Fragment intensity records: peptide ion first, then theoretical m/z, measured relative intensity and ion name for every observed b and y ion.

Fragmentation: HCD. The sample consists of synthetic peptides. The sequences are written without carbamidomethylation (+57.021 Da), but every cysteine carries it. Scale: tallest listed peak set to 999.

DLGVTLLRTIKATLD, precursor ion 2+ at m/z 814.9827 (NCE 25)
247.129 | 200 y2
286.140 | 599 b3
385.208 | 400 b4
419.214 | 200 y4
547.309 | 400 y5
641.398 | 799 b12^2+
691.922 | 999 b13^2+
700.927 | 400 y13^2+
748.464 | 599 b14^2+
757.469 | 799 y14^2+
1082.657 | 799 b10
1210.752 | 400 b11
1244.757 | 200 y11

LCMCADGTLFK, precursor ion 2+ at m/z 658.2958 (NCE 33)
147.113 | 170 y1
274.122 | 999 b2
294.181 | 280 y2
405.162 | 80 b3
407.265 | 150 y3
456.218 | 50 y8^2+
508.313 | 60 y4
521.738 | 30 y9^2+
565.334 | 370 y5
601.754 | 130 y10^2+
680.361 | 240 y6
751.398 | 400 y7
911.429 | 659 y8
1042.470 | 849 y9
1202.500 | 120 y10

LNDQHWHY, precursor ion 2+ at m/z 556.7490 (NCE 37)
182.081 | 799 y1
228.134 | 320 b2
319.140 | 999 y2
343.161 | 210 b3
443.186 | 170 y6^2+
500.207 | 140 y7^2+
505.219 | 440 y3
608.279 | 100 b5
642.278 | 180 y4
770.337 | 70 y5
885.364 | 160 y6
999.407 | 240 y7